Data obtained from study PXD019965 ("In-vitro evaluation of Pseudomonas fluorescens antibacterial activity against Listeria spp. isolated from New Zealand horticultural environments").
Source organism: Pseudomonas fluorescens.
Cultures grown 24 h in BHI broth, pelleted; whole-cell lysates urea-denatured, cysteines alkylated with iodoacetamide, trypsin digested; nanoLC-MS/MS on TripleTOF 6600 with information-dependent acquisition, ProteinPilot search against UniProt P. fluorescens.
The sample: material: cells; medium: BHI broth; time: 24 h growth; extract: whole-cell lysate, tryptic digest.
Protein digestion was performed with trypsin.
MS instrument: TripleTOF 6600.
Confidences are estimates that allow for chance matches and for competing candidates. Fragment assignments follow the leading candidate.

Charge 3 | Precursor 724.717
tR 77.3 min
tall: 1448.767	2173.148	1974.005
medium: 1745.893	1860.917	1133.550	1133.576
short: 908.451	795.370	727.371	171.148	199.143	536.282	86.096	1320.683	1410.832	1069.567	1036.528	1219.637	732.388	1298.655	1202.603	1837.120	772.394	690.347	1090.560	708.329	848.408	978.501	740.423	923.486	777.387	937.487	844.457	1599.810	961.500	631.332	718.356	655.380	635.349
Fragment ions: 536.28 [y4]; 635.35 [y5 +V]; 1298.66 [y11]; 1745.89 [y15]; 1860.92 [y16 +D]; 1974.01 [y17 +I]; 199.14 [b2 +VV]; 978.50 [y17-H2O^2]; 171.15 [a2]; 86.10 [L/I immonium]
Assignment: VVIDFSGRPGLQMHVPYTR (highly likely)
Cleavages seen: 6 of 18; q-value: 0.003; Protein: Imidazoleglycerol-phosphate dehydratase (hisB, Q3KJI9); Organism: Pseudomonas fluorescens